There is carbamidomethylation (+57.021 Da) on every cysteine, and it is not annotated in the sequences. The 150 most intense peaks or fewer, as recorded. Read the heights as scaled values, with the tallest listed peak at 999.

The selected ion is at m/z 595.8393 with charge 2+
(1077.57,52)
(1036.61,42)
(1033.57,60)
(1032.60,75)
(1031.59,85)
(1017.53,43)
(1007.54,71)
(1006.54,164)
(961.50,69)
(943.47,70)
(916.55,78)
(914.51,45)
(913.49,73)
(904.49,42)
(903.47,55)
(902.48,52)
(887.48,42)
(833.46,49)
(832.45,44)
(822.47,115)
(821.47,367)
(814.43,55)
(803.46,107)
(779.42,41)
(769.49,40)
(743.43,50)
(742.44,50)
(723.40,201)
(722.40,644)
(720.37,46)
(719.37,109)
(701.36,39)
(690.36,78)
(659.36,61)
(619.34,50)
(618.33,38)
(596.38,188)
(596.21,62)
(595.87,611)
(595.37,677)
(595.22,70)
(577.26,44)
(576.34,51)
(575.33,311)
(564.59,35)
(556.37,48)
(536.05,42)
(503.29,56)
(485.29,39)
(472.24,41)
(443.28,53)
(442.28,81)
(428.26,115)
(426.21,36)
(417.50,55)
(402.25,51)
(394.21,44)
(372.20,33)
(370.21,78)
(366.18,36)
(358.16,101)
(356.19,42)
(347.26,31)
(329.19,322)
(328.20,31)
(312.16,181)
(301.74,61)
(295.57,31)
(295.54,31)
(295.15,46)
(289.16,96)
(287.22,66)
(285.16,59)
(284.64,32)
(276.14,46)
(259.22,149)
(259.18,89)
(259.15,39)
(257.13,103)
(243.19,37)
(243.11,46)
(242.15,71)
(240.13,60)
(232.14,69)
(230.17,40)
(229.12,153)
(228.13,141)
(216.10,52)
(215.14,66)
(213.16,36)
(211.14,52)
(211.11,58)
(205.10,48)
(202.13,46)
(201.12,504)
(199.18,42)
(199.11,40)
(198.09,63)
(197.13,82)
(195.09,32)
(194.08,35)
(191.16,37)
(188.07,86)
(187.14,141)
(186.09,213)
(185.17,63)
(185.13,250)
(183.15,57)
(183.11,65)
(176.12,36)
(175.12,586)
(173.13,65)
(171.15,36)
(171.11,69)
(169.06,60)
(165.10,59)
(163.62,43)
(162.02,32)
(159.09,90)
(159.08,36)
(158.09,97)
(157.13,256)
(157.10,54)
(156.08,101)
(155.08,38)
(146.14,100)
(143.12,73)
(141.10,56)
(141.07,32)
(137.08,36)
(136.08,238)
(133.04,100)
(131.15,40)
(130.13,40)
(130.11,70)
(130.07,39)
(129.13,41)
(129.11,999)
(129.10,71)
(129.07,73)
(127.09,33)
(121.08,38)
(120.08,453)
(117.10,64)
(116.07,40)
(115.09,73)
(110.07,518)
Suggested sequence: LAGQVFFVPGR
Confidence: very high
Modifications: none
Theoretical neutral mass: 1189.6608 Da
Mass error: +2.7 ppm
Matched intensity: 29%
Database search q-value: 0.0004
Residues whose order the peaks leave open: L1-A2
Assigned peaks:
imm F	120.08
imm F isotope	121.08
a2	157.13
y1-NH3	158.09
y1	175.12
y1 isotope	176.12
b2	185.13
y2	232.14
b3	242.15
int(AGQ)	257.13
y3-NH3	312.16
y3	329.19
int(AGQV)	356.19
b4	370.21
int(VFF)	394.21
y4	428.26
y5	575.33
y5 isotope	576.34
y6	722.40
y6 isotope	723.40
y7	821.47
y7 isotope	822.47

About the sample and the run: The material is from Homo sapiens. Conditions of this sample: material: brain tissue, entorhinal cortex; clinical group: Alzheimer's disease (Braak stage III-IV); extract: NAS-d3 chemical acetylation, unenriched peptides (global proteome and acetylome). Enzyme used for proteolysis: trypsin. Acquisition: HCD on Q Exactive HF.